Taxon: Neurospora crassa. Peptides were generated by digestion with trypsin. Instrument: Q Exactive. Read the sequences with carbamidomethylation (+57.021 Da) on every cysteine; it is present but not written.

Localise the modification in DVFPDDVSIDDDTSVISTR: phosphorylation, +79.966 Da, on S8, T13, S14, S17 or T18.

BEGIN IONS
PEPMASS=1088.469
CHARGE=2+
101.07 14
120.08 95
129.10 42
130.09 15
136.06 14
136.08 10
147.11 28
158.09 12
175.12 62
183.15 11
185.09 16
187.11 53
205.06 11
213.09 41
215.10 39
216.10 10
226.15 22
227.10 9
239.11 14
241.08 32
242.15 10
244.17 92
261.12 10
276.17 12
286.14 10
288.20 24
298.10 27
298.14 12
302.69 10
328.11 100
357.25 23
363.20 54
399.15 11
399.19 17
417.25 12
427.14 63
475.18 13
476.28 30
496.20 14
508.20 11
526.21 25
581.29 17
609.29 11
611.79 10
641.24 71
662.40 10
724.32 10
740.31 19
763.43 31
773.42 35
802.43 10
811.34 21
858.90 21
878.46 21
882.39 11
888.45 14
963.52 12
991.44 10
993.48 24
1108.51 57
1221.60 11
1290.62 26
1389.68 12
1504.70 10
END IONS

S8 carries the modification: DVFPDDVS[Phospho]IDDDTSVISTR. With the modification on S8 there is a fit to y7 at 763.43, y9 at 993.48 and y10 at 1108.51; with it on T13 there is not. The assignment to S8 agrees with y7 at 763.43, y9 at 993.48 and y10 at 1108.51, while the assignment to S14 does not. On the basis of y3 at 363.20, y7 at 763.43 and y10 at 1108.51, the site that fits is S8, not S17.

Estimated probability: 99%
Assigned peaks:
120.08,imm(F)
158.09,y1-NH3
175.12,y1
187.11,a2
215.10,b2
276.17,y2
328.11,PDD internal
363.20,y3
475.18,FPDD internal
476.28,y4
763.43,y7
858.90,y16-H3PO4++
878.46,y8
993.48,y9
1108.51,y10
1221.60,y11
1290.62,y12-H3PO4
1389.68,y13-H3PO4
1504.70,y14-H3PO4